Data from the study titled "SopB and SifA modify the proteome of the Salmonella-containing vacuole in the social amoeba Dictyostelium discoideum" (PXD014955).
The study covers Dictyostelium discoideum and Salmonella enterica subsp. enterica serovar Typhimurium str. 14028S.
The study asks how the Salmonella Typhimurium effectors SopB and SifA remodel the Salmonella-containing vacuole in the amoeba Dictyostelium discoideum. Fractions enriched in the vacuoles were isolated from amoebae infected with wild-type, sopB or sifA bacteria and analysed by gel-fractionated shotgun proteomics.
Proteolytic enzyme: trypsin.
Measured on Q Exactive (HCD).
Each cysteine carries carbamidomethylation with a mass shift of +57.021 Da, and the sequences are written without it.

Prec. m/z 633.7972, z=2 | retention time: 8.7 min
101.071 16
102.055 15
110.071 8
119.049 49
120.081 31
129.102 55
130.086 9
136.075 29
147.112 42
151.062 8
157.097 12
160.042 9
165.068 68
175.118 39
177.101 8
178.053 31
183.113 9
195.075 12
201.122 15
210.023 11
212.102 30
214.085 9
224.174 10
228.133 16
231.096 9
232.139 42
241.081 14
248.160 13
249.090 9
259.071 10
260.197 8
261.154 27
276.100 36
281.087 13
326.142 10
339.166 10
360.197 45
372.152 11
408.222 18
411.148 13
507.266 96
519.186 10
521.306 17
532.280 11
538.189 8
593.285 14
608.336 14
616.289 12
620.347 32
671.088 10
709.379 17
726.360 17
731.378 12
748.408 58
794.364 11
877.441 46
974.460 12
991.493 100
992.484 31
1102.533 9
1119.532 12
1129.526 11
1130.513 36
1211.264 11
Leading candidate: M(ox)QNEQLFQGR
Confidence: almost certain
Mods: oxidation on M1
Calculated mass: 1265.5823 Da
Explained intensity: 46%
Cleavages seen: 8 of 9
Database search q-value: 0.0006
Ion assignments: 101.071 = imm. Q, 102.055 = imm. E, 120.081 = imm. F, 175.118 = y1, 212.102 = b2-CH4SO, 232.139 = y2, 259.071 = b2-NH3, 276.100 = b2, 326.142 = b3-CH4SO, 360.197 = y3, 372.152 = internal QNE, 507.266 = y4, 519.186 = b4, 620.347 = y5, 731.378 = y6-NH3, 748.408 = y6, 877.441 = y7, 974.460 = y8-NH3, 991.493 = y8, 1102.533 = y9-NH3